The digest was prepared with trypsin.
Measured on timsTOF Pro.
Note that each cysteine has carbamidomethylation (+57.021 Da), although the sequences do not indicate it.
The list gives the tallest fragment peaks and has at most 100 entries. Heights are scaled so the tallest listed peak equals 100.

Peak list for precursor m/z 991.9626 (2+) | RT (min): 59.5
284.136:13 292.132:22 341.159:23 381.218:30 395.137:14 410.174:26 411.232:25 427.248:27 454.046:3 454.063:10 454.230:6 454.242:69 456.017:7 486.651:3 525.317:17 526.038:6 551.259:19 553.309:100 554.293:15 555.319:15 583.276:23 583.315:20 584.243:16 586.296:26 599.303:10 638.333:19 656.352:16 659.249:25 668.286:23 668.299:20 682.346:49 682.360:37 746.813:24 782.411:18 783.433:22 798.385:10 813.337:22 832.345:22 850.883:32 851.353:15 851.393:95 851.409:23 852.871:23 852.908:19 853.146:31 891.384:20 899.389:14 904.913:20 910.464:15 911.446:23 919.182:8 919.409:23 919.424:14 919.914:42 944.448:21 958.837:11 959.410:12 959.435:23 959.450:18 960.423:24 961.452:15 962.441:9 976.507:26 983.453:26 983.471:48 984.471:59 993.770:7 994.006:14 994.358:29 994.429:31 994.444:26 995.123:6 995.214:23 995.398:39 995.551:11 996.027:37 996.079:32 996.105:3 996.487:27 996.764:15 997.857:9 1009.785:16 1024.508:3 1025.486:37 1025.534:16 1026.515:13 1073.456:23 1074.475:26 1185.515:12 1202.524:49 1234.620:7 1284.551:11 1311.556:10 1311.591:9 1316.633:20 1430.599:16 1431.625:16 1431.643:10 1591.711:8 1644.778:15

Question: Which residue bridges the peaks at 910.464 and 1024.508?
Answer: Delta = 114.044; match: asparagine (N) (residue mass 114.043).

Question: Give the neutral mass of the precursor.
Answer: Result 1981.911 Da; calc: (m/z − 1.00728) × 2.

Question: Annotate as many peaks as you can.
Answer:
| m/z | ion |
|---|---|
| 553.309 | b5 |
| 454.242 | b4 |
| 1202.524 | y10 |
| 983.471 | prec-NH3 2+ |
| 682.360 | b6 |
| 341.159 | b3 |
| 959.435 | y8 |
| 668.299 | y5 |
| 525.317 | a5 |
| 910.464 | b8 |
| 284.136 | b2 |
| 1185.515 | y10-NH3 |
| 1284.551 | y11-NH3 |
| 1024.508 | b9 |

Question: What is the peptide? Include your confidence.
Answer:
1) PWGIVEVENPGHCDFVK, probability 99%

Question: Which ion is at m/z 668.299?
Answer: The annotation at m/z 668.299 is y5, which stands for the last 5 residues (CDFVK), charge 1+.

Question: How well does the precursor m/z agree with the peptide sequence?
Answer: The calculated m/z equals 991.9751; accordingly, the error equals -12.6 ppm.

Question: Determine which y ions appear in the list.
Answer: y5, y8 and y10.